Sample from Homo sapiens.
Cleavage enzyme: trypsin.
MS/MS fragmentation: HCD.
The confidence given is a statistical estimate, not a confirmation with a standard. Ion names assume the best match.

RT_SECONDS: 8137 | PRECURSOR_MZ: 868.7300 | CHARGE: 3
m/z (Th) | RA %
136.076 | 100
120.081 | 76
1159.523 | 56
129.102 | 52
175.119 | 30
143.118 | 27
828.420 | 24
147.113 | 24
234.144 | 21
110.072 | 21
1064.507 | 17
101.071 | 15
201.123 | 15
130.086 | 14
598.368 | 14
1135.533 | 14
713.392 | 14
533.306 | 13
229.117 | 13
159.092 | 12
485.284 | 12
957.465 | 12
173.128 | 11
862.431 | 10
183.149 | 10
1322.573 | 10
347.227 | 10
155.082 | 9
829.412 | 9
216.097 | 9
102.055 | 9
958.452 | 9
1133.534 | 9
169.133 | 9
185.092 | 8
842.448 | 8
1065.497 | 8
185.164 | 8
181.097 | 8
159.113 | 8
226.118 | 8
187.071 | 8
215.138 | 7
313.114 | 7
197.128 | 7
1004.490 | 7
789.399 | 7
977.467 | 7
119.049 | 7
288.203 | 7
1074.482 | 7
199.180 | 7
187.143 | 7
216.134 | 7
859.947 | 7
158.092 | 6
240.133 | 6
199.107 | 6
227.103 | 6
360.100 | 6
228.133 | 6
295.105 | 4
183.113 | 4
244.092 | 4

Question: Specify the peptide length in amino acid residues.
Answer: Its length is 22 residues.

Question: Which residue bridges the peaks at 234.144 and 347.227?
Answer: The gap amounts to 113.083; the matching residue is leucine or isoleucine (L/I) at residue mass 113.084.

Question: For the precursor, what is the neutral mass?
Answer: Applying (m/z − 1.00728) × 3 yields 2603.168 Da.

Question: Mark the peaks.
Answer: 147.11 is y1 +K; 234.14 is y2 +S; 347.23 is y3 +L; 533.31 is y4 +W; 862.43 is y7 +SNQ; 977.47 is y8 +D; 1064.51 is y9 +S; 1135.53 is y10 +A; 485.28 is b4; 598.37 is b5 +I; 713.39 is b6 +D; 828.42 is b7 +D; 957.47 is b8 +E; 1159.52 is b10 +SD; 1322.57 is b11 +Y; 129.10 is y1-H2O; 130.09 is y1-NH3; 216.13 is y2-H2O; 173.13 is internal LS-CO; 183.11 is internal LS-H2O; 201.12 is internal LS; 228.13 is internal QV; 229.12 is internal ID; 360.10 is internal DDE; 101.07 is imm. Q; 102.06 is imm. E; 120.08 is imm. F; 136.08 is imm. Y; 159.09 is imm. W

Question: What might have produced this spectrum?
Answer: RTQVIDDESDYFASDSNQWLSK 99%